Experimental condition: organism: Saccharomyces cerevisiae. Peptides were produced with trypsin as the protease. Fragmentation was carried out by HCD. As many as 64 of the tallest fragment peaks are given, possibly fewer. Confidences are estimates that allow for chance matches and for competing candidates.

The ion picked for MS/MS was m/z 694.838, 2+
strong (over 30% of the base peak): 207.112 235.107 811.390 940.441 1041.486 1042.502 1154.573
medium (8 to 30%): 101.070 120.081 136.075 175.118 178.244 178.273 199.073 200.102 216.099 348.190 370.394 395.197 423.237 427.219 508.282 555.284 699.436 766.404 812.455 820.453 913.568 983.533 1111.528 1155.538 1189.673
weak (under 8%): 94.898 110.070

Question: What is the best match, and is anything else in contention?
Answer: SFLTEDTSLYGR
Chance of being right: 0.99

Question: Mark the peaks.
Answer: 120.081 -> imm F, 136.075 -> imm Y, 175.118 -> y1, 207.112 -> a2, 235.107 -> b2, 348.190 -> b3, 395.197 -> y3, 508.282 -> y4, 811.390 -> y7, 940.441 -> y8, 1041.486 -> y9, 1154.573 -> y10

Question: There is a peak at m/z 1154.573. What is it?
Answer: The peak at m/z 1154.573 is y10: the last 10 residues (LTEDTSLYGR), charge 1+.

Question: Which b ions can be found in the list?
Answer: b2 and b3.

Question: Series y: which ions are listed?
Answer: y1, y3, y4, y7, y8, y9 and y10.